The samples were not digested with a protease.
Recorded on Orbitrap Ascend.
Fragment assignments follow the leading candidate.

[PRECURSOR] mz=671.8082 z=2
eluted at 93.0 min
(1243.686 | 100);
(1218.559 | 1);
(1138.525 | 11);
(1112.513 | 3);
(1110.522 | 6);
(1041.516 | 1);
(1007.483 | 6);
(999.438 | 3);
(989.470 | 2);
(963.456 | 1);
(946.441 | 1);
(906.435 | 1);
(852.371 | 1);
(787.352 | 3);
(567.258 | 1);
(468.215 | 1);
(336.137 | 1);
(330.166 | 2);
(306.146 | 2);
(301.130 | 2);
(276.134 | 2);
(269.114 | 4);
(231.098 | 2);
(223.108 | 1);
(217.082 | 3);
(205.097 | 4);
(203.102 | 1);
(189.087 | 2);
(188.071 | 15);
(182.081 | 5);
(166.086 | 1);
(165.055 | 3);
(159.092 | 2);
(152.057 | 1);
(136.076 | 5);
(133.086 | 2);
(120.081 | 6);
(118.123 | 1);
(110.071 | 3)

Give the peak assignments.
{"1138.525": "b10", "120.081": "F immonium", "1007.483": "b9", "1110.522": "a10", "205.097": "y1", "1112.513": "y9", "999.438": "y8", "231.098": "b2", "989.470": "b9-H2O", "159.092": "W immonium", "203.102": "a2", "906.435": "b8", "336.137": "y2", "852.371": "y7"}

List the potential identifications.
TELFRDSGTMW
Certainty: confident, 99%

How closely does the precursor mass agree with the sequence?
The calculated m/z comes out at 671.8084, for an error of -0.4 ppm.